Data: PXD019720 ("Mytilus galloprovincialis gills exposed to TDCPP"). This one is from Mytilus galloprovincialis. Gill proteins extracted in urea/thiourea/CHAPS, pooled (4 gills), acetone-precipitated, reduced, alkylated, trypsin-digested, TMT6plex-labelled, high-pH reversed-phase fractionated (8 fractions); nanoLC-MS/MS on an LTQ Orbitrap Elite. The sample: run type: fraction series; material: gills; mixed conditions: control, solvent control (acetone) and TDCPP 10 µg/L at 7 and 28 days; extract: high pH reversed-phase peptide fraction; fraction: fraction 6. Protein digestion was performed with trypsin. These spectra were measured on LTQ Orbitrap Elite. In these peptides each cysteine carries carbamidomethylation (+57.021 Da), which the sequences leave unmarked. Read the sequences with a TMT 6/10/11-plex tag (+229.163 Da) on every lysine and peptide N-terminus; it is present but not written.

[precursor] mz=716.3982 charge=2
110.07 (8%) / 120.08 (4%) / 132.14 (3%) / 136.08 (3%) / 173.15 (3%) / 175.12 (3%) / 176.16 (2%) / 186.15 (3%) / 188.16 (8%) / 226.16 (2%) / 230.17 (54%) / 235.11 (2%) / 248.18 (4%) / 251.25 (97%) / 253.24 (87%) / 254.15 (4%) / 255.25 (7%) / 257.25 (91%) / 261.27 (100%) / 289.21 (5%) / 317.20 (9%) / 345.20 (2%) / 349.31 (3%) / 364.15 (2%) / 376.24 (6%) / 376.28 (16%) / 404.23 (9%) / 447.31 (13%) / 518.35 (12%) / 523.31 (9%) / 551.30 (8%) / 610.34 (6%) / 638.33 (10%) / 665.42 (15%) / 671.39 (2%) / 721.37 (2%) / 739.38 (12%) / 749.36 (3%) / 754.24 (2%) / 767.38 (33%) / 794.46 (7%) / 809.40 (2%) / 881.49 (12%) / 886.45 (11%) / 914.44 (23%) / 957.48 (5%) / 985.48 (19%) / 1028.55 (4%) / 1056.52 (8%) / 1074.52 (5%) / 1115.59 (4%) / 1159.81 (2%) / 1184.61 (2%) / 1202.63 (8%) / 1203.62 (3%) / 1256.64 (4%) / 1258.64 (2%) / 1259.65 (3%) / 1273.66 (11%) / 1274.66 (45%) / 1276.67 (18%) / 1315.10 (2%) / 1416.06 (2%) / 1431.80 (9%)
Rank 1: SSFSEFAAK
Conf.: 0.99
Also possible: n/a
Elemental formula: C60[13C]8H104N12[15N]2O19
Calculated monoisotopic mass: 1430.7811 Da
Precursor error: +0.5 ppm
Matched intensity: 37%
Bonds covered: 8 of 8
Species: Mytilus galloprovincialis
Observed mass: 1430.782 Da
Peak identities:
120.08: immonium F
230.17: cleaved tag
289.21: a1
317.20: b1
364.15: int(FSE)
376.24: a2
376.28: y1
404.23: b2
447.31: y2
518.35: y3
523.31: a3
551.30: b3
610.34: a4
638.33: b4
665.42: y4
739.38: a5
749.36: b5-H2O
767.38: b5
794.46: y5
881.49: y6
886.45: a6
914.44: b6
985.48: b7
1056.52: b8
1115.59: y8
1431.80: prec